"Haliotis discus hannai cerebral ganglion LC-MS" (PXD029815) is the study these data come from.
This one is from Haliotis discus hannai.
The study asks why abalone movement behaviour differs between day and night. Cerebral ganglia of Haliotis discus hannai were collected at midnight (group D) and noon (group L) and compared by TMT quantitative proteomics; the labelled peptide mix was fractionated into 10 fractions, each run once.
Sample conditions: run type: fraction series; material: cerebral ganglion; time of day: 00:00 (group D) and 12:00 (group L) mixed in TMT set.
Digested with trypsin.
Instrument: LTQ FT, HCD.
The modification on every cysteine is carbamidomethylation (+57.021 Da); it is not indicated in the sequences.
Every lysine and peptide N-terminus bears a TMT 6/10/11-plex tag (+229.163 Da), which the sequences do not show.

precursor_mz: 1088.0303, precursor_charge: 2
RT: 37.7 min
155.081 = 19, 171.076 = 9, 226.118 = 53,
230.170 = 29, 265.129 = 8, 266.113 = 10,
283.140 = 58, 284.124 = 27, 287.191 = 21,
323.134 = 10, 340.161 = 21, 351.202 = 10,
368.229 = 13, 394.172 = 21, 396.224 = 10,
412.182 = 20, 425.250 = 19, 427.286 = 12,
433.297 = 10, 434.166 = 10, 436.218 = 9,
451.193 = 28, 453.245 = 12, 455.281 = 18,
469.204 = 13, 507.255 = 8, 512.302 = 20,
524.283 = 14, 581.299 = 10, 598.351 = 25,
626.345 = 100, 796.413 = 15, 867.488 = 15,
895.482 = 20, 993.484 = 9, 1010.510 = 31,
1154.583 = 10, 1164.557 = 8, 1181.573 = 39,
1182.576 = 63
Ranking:
1. GPAGNPGVDGNPGEQGPQGIQ (60%)
2. anything else (40%)
Measured neutral mass: 2174.046 Da
Peak identities:
287.191 → b1+
455.281 → b3+
512.302 → b4+
626.345 → b5+
427.286 → a3+
598.351 → a5+
226.118 → internal PAG
266.113 → internal PGE-H2O
283.140 → internal QGP
284.124 → internal PGE
340.161 → internal PAGN
396.224 → internal PQGI
412.182 → internal PGEQ
469.204 → internal PGEQG
230.170 → whole tag